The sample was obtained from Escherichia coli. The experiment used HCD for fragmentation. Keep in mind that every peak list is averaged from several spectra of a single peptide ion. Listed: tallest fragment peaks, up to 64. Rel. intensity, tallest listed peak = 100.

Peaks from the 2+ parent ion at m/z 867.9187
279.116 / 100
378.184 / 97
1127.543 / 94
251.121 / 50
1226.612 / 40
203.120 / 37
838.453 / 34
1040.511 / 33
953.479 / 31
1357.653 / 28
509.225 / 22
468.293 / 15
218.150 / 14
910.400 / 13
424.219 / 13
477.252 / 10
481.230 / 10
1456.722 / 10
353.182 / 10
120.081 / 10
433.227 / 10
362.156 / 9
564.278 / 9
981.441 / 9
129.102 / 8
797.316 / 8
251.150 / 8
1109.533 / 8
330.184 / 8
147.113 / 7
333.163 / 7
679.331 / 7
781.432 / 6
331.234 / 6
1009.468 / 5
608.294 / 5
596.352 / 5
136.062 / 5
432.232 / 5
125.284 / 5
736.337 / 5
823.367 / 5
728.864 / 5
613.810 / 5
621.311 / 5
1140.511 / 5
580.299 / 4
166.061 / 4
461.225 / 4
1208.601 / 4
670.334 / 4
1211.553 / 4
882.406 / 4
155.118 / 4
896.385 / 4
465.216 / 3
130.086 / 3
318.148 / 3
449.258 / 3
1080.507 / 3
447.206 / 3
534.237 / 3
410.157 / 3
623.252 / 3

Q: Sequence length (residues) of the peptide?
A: Residues: 16.

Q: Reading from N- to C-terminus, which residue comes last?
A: Residue: lysine (K).

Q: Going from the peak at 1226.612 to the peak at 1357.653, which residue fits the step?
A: Here the gap is 131.041, a match for methionine (M) with its residue mass of 131.040.

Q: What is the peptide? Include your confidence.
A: FMVMVSSN[+0.9840]GGQQHIAK, 99%

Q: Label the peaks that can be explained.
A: 120.08: Imm-F; 129.10: y1-H2O; 130.09: y1-NH3; 147.11: y1; 218.15: y2; 251.12: a2; 251.15: internal-HI; 279.12: b2; 318.15: internal-MVS; 330.18: internal-VMV; 331.23: y3; 362.16: internal-MVM; 378.18: b3; 461.23: internal-MVMV; 468.29: y4; 481.23: a4; 509.23: b4; 564.28: y11²⁺; 580.30: a5; 596.35: y5; 608.29: b5; 613.81: y12²⁺; 679.33: y13²⁺; 728.86: y14²⁺; 781.43: y7; 838.45: y8; 953.48: y9; 1040.51: y10; 1109.53: y11-H2O; 1127.54: y11; 1208.60: y12-H2O; 1226.61: y12; 1357.65: y13; 1456.72: y14

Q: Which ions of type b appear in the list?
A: b2, b3, b4 and b5.

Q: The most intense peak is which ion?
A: The m/z 279.116 peak is b2, meaning the first 2 residues (FM), charge 1+.